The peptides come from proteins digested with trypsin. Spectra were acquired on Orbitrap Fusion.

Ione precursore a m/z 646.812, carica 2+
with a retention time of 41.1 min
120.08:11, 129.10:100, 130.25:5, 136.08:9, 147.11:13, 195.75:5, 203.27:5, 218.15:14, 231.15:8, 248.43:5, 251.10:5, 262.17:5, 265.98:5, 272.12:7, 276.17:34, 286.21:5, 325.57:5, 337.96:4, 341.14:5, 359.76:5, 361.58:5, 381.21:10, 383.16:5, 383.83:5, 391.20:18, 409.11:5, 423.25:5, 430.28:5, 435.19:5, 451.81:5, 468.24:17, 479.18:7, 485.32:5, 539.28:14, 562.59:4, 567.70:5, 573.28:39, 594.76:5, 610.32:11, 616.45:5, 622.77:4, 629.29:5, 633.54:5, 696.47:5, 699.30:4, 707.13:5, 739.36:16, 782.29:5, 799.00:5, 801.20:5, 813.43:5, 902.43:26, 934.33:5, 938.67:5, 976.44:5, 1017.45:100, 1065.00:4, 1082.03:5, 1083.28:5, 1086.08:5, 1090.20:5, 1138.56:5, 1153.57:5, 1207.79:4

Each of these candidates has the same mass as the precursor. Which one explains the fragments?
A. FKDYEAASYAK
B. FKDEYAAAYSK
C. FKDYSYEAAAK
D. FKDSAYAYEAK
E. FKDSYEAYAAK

A, namely FKDYEAASYAK. b and y ions matched in the spectrum: 12 for A, 9 for B, 8 for C, 7 for D and 7 for E.

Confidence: secure
Peak identities:
y(9) 1017.45
y(1)-H2O 129.10
y(10)++ 573.28
b(2) 276.17
y(8) 902.43
b(3) 391.20
y(4) 468.24
y(7) 739.36
y(2) 218.15
y(5) 539.28
y(1) 147.11
imm F 120.08
y(6) 610.32
y(3) 381.21
imm Y 136.08
int(DYEA) 479.18
int(EAA) 272.12
int(SY) 251.10
int(YEAA) 435.19